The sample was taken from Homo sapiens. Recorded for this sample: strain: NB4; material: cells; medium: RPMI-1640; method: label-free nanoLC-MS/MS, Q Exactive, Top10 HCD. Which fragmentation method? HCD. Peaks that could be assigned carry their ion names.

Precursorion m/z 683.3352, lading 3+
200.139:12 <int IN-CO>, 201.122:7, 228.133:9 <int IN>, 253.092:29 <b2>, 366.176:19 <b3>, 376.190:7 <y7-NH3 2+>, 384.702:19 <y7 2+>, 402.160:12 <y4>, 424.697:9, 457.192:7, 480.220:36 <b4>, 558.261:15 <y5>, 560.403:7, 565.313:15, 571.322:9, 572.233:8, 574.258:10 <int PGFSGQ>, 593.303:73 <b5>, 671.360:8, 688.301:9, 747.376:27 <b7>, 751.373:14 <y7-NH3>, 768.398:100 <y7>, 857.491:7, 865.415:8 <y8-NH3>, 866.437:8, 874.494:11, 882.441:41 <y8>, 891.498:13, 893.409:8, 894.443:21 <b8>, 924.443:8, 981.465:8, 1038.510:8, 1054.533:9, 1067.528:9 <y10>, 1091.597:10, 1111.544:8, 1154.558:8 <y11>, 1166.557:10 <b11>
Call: DHINLPGFSGQNPLRGPND
Estimated confidence: firm
Modifications: none
Theoretical neutral mass: 2046.9872 Da
Precursor error: -1.6 ppm
Matched intensity: 73%
Bonds covered: 11 of 18
From protein: Purine nucleoside phosphorylase (PNP, P00491)
Precursor neutral mass: 2046.984 Da
Order not shown by the fragments: D1-H2, P6-G7, G10-Q11, P13-L14, G16-D19